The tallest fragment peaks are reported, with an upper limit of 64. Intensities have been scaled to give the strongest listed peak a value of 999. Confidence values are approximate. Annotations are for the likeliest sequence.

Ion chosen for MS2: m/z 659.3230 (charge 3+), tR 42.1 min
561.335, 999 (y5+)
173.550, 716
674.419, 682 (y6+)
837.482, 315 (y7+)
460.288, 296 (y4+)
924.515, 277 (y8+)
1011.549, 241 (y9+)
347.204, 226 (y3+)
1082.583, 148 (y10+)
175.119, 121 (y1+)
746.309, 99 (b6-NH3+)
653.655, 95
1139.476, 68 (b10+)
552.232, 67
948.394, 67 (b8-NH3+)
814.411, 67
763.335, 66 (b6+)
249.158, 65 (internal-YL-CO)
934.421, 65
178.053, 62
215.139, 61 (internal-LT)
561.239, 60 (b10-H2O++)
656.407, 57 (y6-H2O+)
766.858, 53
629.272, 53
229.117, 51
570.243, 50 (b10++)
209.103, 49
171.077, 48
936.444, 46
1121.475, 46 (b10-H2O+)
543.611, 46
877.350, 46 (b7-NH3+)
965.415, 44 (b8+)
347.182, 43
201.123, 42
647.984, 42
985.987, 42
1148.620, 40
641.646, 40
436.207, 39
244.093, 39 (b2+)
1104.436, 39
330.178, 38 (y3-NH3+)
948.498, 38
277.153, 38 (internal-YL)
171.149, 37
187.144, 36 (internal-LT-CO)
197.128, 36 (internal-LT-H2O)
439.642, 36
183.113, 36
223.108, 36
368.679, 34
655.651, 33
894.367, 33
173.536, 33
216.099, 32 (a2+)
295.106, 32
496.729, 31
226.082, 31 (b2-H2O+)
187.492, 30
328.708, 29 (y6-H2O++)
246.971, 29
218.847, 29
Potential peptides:
1. QS(+27.99)NNKYMASSYLTLTAR	45%
2. (+27.99)-QSNNKYMASSYLTLTAR	45%
Observed mass: 1974.947 Da

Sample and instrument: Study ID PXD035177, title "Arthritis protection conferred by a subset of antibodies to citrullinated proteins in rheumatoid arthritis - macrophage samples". Derived from Mus musculus. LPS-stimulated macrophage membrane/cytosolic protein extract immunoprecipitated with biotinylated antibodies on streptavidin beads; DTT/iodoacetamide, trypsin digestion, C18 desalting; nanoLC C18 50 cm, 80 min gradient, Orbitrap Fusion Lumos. The digest was prepared with trypsin. MS2 spectra: HCD, acquired on Orbitrap Fusion Lumos.